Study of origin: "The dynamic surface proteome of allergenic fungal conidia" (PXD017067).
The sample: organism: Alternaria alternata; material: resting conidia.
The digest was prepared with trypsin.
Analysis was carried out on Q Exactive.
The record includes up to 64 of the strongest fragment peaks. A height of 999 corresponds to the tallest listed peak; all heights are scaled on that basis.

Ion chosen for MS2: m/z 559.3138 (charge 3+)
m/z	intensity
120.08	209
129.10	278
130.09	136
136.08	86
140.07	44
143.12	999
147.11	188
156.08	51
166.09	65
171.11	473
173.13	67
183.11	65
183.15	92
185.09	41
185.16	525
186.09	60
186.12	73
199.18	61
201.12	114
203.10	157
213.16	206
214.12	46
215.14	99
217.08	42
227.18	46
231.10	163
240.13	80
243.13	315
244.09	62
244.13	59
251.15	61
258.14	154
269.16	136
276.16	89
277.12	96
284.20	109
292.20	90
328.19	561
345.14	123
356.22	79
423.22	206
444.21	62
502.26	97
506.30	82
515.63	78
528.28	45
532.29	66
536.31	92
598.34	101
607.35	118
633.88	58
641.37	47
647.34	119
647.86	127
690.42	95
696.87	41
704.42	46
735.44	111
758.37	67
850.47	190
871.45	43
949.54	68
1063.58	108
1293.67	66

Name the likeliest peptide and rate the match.
#1 AVLVTENVDKAIFEK (99%)

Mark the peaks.
143.12 → a2
185.16 → VL-CO internal
171.11 → b2
129.10 → y1-H2O
120.08 → Imm-F
213.16 → VL internal
423.22 → y3
850.47 → y7
147.11 → y1
231.10 → TE internal
203.10 → TE-CO internal
258.14 → y2-H2O
130.09 → y1-NH3
345.14 → TEN internal
647.34 → y11++
607.35 → y5
201.12 → VT internal
735.44 → y6
284.20 → b3
1063.58 → y9
277.12 → FE internal
536.31 → y4
276.16 → y2
186.12 → NV-CO internal
949.54 → y8
173.13 → VT-CO internal
532.29 → y9++
1293.67 → y11
183.11 → VT-H2O internal
444.21 → VTEN internal
244.09 → EN internal
214.12 → NV internal
696.87 → y12++

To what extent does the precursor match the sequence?
Since the calculated m/z is 559.3137, the error works out to +0.2 ppm.

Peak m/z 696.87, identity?
m/z 696.87: y12++, the last 12 residues (VTENVDKAIFEK), charge 2+.

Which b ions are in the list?
b2 and b3.

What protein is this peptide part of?
Nephrocystin 3-like N-terminal domain-containing protein (CC77DRAFT_972484, A0A177D8A3, Alternaria alternata), residues 1437 to 1451; number of other genes with the same peptide: 1.